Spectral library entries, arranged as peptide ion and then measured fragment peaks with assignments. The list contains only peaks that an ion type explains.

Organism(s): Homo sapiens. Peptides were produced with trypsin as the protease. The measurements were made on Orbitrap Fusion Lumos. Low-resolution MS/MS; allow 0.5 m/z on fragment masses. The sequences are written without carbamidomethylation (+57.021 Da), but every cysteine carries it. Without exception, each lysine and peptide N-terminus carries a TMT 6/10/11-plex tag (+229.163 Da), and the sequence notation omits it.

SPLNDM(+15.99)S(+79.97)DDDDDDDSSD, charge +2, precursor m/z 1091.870
317.22 325 b(1)
405.18 83 y(4)-H2O
423.07 56 y(4)
499.33 86 a(3)
520.18 73 y(5)-H2O
527.41 999 b(3)
528.43 357 b(3) M+1
538.16 81 y(5)
635.19 82 y(6)-H2O
641.52 721 b(4)
642.48 256 b(4) M+1
653.21 121 y(6)
654.08 53 y(6) M+1
756.34 207 b(5)
768.25 145 y(7)
903.48 473 b(6)
904.47 299 b(6) M+1
998.47 363 y(9)
1185.43 185 b(8)
1300.37 197 b(9)
1398.47 67 b(10)-NH3
1530.46 206 b(11)
1751.73 61 y(15)-H2O
1769.49 121 y(15)
1848.78 125 y(16)-H2O
Reliability: secure

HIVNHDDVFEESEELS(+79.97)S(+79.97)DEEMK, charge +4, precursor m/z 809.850
376.29 362 y(1)
377.26 45 y(1) M+1
507.42 458 y(2)
508.51 84 y(2) M+1
531.08 92 b(7)++
580.54 136 b(8)++
615.55 120 y(8)-H3PO4++
636.47 200 y(3)
654.11 101 b(9)++
664.36 34 y(8)++
718.59 148 b(10)++
792.28 146 b(18)-H3PO4+++
835.31 196 b(19)-H3PO4+++
878.46 327 b(20)-H3PO4+++
891.30 250 b(13)++
911.07 999 b(20)+++
954.55 301 b(21)+++
955.70 479 b(14)++
1012.08 124 b(15)++
1301.35 58 b(19)++
1365.76 54 b(20)++
Reliability: probable